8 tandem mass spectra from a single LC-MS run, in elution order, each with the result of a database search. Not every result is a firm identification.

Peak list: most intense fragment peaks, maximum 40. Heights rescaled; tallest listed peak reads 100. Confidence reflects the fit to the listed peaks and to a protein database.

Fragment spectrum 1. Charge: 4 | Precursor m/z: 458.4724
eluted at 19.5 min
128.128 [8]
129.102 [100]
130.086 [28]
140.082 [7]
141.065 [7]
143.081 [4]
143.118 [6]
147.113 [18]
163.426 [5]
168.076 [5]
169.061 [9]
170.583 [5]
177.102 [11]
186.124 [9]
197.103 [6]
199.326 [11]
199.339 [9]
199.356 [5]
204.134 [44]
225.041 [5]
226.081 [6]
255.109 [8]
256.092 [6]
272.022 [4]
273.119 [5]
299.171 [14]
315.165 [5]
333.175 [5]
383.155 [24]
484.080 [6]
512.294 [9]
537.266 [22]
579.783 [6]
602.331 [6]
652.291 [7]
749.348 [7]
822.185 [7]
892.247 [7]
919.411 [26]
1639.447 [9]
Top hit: QGSQGRP(+15.99)GKP(+15.99)GPDGFEGK 0.35 / other 0.65
Fragment ions: {"y1-H2O": 129.102, "y2": 204.134, "y1-NH3": 130.086, "y9": 919.411, "int. P(+15.99)GPD": 383.155, "y5": 537.266, "y1": 147.113, "int. P(+15.99)GK": 299.171, "y2-H2O": 186.124, "b2-NH3": 169.061, "b3-H2O": 255.109, "y7": 749.348, "y6": 652.291, "b3-NH3": 256.092, "b3": 273.119, "b2-H2O": 168.076, "y3-H2O": 315.165, "y3": 333.175}

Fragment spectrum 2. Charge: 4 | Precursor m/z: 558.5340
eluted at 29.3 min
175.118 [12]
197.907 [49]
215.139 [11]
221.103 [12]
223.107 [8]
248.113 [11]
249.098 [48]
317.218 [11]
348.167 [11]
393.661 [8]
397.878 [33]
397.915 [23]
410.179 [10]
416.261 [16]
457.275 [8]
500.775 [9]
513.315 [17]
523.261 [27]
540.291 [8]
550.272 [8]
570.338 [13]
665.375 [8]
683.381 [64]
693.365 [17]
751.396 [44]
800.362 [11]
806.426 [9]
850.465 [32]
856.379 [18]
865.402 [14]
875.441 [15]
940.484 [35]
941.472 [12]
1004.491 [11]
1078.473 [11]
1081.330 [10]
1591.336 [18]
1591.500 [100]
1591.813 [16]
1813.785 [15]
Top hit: GISGAHGIP(+15.99)GKDGQP(+15.99)GSP(+15.99)GPIGAR 0.35 / other 0.65
Fragment ions: {"y7": 683.381, "y10": 940.484, "b6": 523.261, "b8": 693.365, "y5": 513.315, "y4": 416.261, "y6": 570.338, "y1": 175.118, "b9": 806.426, "a8": 665.375}

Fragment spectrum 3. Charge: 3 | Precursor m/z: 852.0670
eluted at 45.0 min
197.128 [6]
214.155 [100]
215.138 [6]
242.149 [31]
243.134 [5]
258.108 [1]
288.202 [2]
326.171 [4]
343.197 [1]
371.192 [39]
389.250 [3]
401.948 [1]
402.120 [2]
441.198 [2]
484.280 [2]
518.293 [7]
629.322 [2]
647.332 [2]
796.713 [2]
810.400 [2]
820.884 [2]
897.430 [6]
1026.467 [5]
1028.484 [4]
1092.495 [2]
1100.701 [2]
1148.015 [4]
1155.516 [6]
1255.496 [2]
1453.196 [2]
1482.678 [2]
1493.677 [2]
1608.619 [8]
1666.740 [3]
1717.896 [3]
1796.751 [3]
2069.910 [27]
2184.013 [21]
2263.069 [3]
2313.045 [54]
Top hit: (+57.02)-ALEISEQESAQREESYEETIR 0.75 / other 0.25
Fragment ions: {"a2": 214.155, "y19": 2313.045, "b3": 371.192, "b2": 242.149, "y18": 2184.013, "y4": 518.293, "y9": 1155.516, "int. TI": 215.138, "int. TI-H2O": 197.128, "y7": 897.430, "y8": 1026.467, "int. LE": 243.134, "y19-H2O++": 1148.015, "y3": 389.250, "y12-NH3": 1493.677, "y5": 647.332, "y6": 810.400, "y18++": 1092.495, "b4": 484.280, "y2": 288.202, "y5-H2O": 629.322, "a3": 343.197, "int. EQ": 258.108}

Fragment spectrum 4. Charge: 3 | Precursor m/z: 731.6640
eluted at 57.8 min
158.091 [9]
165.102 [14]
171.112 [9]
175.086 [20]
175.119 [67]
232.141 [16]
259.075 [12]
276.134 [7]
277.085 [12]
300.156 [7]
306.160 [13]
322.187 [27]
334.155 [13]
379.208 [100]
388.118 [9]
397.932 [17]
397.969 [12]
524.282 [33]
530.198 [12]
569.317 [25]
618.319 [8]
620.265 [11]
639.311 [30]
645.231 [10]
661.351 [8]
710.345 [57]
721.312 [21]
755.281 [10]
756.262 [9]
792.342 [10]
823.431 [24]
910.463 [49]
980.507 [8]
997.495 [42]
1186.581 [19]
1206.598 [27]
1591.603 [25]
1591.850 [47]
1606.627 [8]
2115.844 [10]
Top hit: FWTSN(+0.98)STENQSSLADYVSR 0.30 / FWTSNSTENQSSLADYVSR with an M+1 precursor 0.30 / FWTSNSTEN(+0.98)QSSLADYVSR 0.25 / FWTSNSTENQ(+0.98)SSLADYVSR 0.05
The 1 Da shift has two readings: isotope or deamidation.
Fragment ions for the leading candidate: {"y1": 175.119, "y6": 710.345, "y8": 910.463, "y9": 997.495, "y4": 524.282, "y5": 639.311, "y7": 823.431, "a2": 306.160, "b2": 334.155, "y1-NH3": 158.091, "int. LAD": 300.156}

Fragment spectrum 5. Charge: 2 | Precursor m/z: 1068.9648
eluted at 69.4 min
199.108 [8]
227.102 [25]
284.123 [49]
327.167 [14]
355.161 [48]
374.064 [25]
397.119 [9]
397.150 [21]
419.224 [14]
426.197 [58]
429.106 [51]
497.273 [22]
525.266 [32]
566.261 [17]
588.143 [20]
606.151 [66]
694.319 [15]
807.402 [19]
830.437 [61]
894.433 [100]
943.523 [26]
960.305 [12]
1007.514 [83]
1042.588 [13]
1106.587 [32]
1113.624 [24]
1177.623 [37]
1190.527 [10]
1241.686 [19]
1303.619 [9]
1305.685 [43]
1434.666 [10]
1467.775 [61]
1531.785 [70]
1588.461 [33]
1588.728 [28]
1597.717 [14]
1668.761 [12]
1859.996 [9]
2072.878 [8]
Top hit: C(+39.99)DDMTPEGAAVISLQM(+15.99)GTNK 0.70 / other 0.30
Fragment ions: {"y8": 894.433, "y9": 1007.514, "y15": 1531.785, "b5": 606.151, "y8-CH4SO": 830.437, "y15-CH4SO": 1467.775, "int. PEGAA": 426.197, "int. PEG": 284.123, "int. PEGA": 355.161, "y13": 1305.685, "y11": 1177.623, "int. PEGAAV": 525.266, "y10": 1106.587, "y9-CH4SO": 943.523, "int. PE": 227.102, "b3": 374.064, "y11-CH4SO": 1113.624, "b5-H2O": 588.143, "y7": 807.402, "y13-CH4SO": 1241.686, "y5": 566.261, "y6": 694.319, "y4": 419.224, "y10-CH4SO": 1042.588, "b9": 960.305, "int. TP": 199.108}

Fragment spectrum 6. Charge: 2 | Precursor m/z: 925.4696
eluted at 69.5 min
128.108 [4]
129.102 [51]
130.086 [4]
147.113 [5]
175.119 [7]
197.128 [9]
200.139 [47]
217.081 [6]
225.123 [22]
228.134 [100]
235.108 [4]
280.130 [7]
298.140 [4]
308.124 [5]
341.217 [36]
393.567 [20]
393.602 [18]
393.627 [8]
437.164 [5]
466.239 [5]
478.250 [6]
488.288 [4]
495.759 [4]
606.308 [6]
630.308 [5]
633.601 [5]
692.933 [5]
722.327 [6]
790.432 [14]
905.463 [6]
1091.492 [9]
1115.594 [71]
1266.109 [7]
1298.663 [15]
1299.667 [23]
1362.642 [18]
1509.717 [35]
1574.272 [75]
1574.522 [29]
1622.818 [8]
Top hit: (+57.02)-VAIFSC(+57.02)PLDALQTETK 0.75 / other 0.25
Fragment ions: {"b2": 228.134, "y10": 1115.594, "a1": 129.102, "a2": 200.139, "b3": 341.217, "y13": 1509.717, "y12": 1362.642, "y7": 790.432, "y14": 1622.818, "y5": 606.308, "y4": 478.250, "y8": 905.463, "y1": 147.113, "int. FS": 235.108, "y1-NH3": 130.086, "b4": 488.288}

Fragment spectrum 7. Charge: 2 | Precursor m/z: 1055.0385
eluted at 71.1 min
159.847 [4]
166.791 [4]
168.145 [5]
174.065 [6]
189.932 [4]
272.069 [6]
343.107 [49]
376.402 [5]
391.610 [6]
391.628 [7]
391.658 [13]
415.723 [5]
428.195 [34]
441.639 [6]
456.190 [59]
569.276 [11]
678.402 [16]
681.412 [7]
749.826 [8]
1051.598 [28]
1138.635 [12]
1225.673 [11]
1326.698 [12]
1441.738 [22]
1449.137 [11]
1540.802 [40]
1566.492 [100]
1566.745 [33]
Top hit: C(+57.02)Q(-17.03)AIIVDTSSPLYPIHGVR 0.75 / other 0.25
Fragment ions: {"b4": 456.190, "b3": 343.107, "y14": 1540.802, "a4": 428.195, "y9": 1051.598, "y13": 1441.738, "y6": 678.402, "y10": 1138.635, "y11": 1225.673, "b5": 569.276, "b2": 272.069}

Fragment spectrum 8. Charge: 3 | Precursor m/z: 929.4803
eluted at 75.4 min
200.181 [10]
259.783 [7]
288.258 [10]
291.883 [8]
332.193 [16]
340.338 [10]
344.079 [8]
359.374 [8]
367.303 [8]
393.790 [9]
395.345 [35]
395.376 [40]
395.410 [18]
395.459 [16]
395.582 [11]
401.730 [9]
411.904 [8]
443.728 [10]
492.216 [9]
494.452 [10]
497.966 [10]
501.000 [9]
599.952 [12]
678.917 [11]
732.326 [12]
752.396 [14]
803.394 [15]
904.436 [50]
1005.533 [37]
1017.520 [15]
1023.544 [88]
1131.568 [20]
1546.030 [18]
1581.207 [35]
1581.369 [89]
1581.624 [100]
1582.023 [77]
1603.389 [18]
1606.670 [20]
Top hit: ADTTIHLGTLPTSSLFNLTDLQN(+0.98)GQK 0.85 / other 0.15
Cleavages seen: 7 of 25 | Organism: Schistosoma mansoni
Fragment ions: {"b10": 1023.544, "y8": 904.436, "b10-H2O": 1005.533, "y10": 1131.568, "y3": 332.193, "y9": 1017.520, "y7": 803.394, "b7": 752.396}

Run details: The biological material was derived from Schistosoma mansoni. Conditions of this sample: material: esophageal fragment of adult worm; time: adult, 45 days after mouse infection. Protease: trypsin. Note that the instrument was Q Exactive HF.